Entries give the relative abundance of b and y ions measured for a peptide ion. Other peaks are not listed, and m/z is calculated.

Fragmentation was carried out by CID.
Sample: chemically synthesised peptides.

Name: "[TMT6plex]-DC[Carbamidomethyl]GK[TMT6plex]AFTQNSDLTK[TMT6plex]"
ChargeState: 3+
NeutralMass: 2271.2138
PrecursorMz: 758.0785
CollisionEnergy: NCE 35
MZ: [345.197,376.276,460.257,477.323,495.776,505.228,562.249,569.310,590.407,619.834,677.364,683.863,705.434,740.885,784.401,792.466,841.914,855.993,884.504,898.456,906.509,919.507,948.980,964.519,990.544,1034.568,1135.616,1137.613,1238.660,1282.684,1353.721,1366.719,1682.821]
y: [18,14,7,16,12,4,2,20,47,12,1,19,16,23,9,16,100,2,10,16,17,4,7,55,4,5,10,5,2,4,3,1,1]
annotation: ["b1","y1","b4++","y2","b5++","b2","b3","b6++","y3","b7++","y10++","b8++","y4","b9++","b10++","y5","b11++","y11++","y12++","b12++","y6","b4","b13++","y13++","b5","y7","y8","b6","b7","y9","y10","b8","b11"]

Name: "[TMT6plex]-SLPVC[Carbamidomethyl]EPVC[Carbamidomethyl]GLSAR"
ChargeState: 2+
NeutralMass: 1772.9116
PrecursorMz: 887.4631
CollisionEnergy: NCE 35
MZ: [317.202,333.188,430.286,503.294,527.339,626.407,663.324,672.824,729.366,762.393,786.438,859.445,915.481,988.488,1012.534,1111.602,1148.519,1247.587,1271.633,1328.654,1344.640,1441.738,1457.724,1528.770,1599.807]
y: [20,1,34,3,3,10,5,2,5,1,9,52,27,9,3,9,20,5,3,3,100,4,9,2,3]
annotation: ["b1","y3","b2","y5","b3","b4","y6","y12++","y13++","y7","b5","y8","b6","y9","b7","b8","y10","y11","b9","b10","y12","b11","y13","b12","b13"]

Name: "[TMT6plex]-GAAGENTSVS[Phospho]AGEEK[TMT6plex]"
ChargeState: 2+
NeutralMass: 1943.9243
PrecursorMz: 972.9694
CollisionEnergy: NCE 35
MZ: [287.192,358.229,376.276,429.266,486.287,505.318,514.747,558.263,608.787,615.330,634.361,665.808,691.382,729.373,730.329,758.840,762.419,794.359,829.877,830.421,917.453,929.418,1016.521,1028.486,1115.518,1183.519,1216.566,1254.557,1311.578,1330.609,1440.620,1459.651,1516.673,1569.663,1587.710,1658.747]
y: [2,9,39,12,10,37,1,3,3,40,12,3,43,38,12,6,100,2,7,32,43,94,47,5,8,3,11,2,4,9,10,2,6,16,7,2]
annotation: ["b1","b2","y1","b3","b4","y2","y7++","y8++","y9++","b5","y3","y10++","y4","b6","y11++","y12++","y5","y13++","y14++","b7","b8","y6","b9","y7","y8","b10","y9","b11","b12","y10","b13","y11","y12","b14","y13","y14"]

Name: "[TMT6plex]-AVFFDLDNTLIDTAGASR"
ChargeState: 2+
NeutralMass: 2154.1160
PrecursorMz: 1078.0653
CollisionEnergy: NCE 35
MZ: [301.207,390.210,400.276,461.247,547.344,562.294,673.849,677.321,694.413,731.363,790.405,809.440,903.489,922.524,1004.537,1037.551,1118.580,1151.593,1233.607,1252.641,1346.691,1365.725,1461.718,1478.809,1593.836,1608.786,1694.884,1755.855,1765.921,1822.943,1854.923,1893.980,1981.012]
y: [3,5,29,3,27,86,1,18,17,2,12,100,9,18,10,72,64,7,19,12,64,10,21,15,45,20,2,28,3,2,13,1,3]
annotation: ["b1","y4","b2","y5","b3","y6","y13++","y7","b4","y14++","y8","b5","y9","b6","y10","b7","y11","b8","y12","b9","y13","b10","y14","b11","b12","y15","b13","y16","b14","b15","y17","b16","b17"]

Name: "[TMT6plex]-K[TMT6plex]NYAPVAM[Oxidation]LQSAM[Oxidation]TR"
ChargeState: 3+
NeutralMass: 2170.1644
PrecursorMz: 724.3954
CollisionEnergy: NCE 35
MZ: [432.771,468.289,516.816,566.350,581.271,587.428,601.869,618.807,675.386,709.330,795.958,935.571,1236.608]
y: [60,100,20,60,40,40,60,40,80,60,40,60,20]
annotation: ["b3++","b4++","b5++","b6++","y5","b1","b7++","y11++","b8++","y6","b10++","b4","y11"]

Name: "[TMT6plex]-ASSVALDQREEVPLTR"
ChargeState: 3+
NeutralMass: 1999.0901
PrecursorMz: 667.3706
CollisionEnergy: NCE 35
MZ: [301.207,475.271,486.303,500.283,564.312,574.340,579.327,585.372,621.826,643.849,645.377,708.370,714.414,758.461,806.431,843.457,850.452,862.973,873.488,913.497]
y: [1,2,7,1,100,5,4,10,2,2,7,16,3,13,2,5,4,5,70,6]
annotation: ["b1","b3","y4","y8++","y9++","b4","b9++","y5","y10++","b10++","b5","b11++","y6","b6","b13++","y7","y15++","b14++","b7","b15++"]

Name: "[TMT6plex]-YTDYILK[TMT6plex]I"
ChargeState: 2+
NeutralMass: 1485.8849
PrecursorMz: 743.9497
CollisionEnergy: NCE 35
MZ: [393.234,489.360,494.281,497.313,602.444,609.308,678.402,715.528,772.371,878.591,885.456,993.618,998.540,1094.666]
y: [12,20,7,1,24,84,74,100,14,78,19,10,15,19]
annotation: ["b1","y2","b2","y6++","y3","b3","b7++","y4","b4","y5","b5","y6","b6","y7"]

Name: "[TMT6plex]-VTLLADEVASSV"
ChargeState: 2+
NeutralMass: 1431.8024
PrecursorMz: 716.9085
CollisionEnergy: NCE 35
MZ: [292.150,329.239,363.187,430.286,462.256,543.370,591.298,656.454,727.492,777.362,842.518,890.447,971.561,1070.630,1141.667,1228.699]
y: [13,7,13,7,13,20,13,60,40,13,27,13,93,100,80,13]
annotation: ["y3","b1","y4","b2","y5","b3","y6","b4","b5","y8","b6","y9","b7","b8","b9","b10"]

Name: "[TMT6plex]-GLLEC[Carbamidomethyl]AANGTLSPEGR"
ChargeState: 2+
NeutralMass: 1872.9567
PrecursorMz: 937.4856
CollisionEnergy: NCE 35
MZ: [287.192,361.183,400.276,458.236,465.736,501.254,513.360,545.268,642.402,658.352,681.309,737.851,759.400,794.393,802.433,816.421,873.470,930.464,944.507,1001.501,1058.550,1072.538,1115.572,1216.619,1232.569,1329.703,1361.611,1416.735,1474.695,1587.780,1642.831,1699.852]
y: [17,2,59,50,3,2,60,53,100,31,3,2,12,7,47,81,97,50,21,59,34,52,22,26,55,38,45,43,24,12,12,19]
annotation: ["b1","y3","b2","y4","y9++","y10++","b3","y5","b4","y6","y13++","y14++","y7","y15++","b5","y8","b6","y9","b7","y10","b8","y11","b9","b10","y12","b11","y13","b12","y14","y15","b14","b15"]

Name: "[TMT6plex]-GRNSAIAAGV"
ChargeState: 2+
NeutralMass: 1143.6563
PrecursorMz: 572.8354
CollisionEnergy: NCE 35
MZ: [175.108,246.145,317.182,358.206,414.748,430.266,443.293,450.267,485.785,501.303,514.296,557.336,644.368,715.405,828.489,899.526,970.563,1027.585]
y: [3,3,2,7,27,1,6,68,67,7,100,9,2,4,13,12,6,3]
annotation: ["y2","y3","y4","b5++","b6++","y5","b2","b7++","b8++","y6","b9++","b3","b4","b5","b6","b7","b8","b9"]

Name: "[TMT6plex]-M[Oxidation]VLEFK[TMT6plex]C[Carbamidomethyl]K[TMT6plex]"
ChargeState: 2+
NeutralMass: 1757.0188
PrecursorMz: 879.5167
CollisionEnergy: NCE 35
MZ: [718.401,1040.633,1169.675,1381.828]
y: [50,100,50,50]
annotation: ["b4","y4","y5","y7"]